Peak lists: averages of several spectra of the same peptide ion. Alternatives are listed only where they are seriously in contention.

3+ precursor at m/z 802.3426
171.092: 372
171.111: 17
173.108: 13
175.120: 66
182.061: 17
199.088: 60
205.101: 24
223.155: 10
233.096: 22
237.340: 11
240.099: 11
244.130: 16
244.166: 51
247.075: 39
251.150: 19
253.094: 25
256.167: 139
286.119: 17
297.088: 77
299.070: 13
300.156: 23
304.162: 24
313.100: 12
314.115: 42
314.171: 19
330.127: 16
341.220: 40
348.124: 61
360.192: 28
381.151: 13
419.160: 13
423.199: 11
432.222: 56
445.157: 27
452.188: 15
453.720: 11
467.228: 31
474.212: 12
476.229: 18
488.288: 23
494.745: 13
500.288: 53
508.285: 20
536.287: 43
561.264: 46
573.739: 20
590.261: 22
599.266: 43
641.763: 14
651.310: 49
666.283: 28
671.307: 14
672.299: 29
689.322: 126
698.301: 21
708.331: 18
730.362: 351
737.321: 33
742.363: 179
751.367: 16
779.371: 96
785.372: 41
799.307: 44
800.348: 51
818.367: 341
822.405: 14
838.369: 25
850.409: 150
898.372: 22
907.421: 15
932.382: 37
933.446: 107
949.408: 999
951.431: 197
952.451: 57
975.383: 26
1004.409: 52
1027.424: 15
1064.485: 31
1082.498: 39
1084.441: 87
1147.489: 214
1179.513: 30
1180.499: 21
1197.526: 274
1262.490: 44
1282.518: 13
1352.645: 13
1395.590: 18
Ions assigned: b2 = 171.111; y1 = 175.120; int(TM-CO) = 205.101; int(TM) = 233.096; int(AAT) = 244.130; int(HD) = 253.094; b3 = 300.156; y2 = 304.162; int(HDGA) = 381.151; int(GEVH) = 423.199; y3 = 432.222; b10-H2O²⁺ = 467.228; b10²⁺ = 476.229; a5 = 508.285; b5 = 536.287; y4 = 561.264; b6 = 651.310; y5-H2O = 671.307; y5-NH3 = 672.299; y5 = 689.322; b7 = 708.331; a8 = 751.367; b8 = 779.371; y6-H2O = 800.348; y6 = 818.367; a9 = 822.405; b9 = 850.409; y7-NH3 = 932.382; b10-H2O = 933.446; y7 = 949.408; b11-H2O = 1064.485; b11 = 1082.498
Call: IGEVHDGAATMD[Carbamidomethyl]W[Oxidation]MEQEQER
Reliability: 80%
Close rivals: IGEVHDGAATM[Oxidation]D[Carbamidomethyl]WMEQEQER [20%]
Positional isomers that this scan does not fully resolve.
Organism: Escherichia coli

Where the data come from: Derived from Escherichia coli. The data were collected using HCD fragmentation.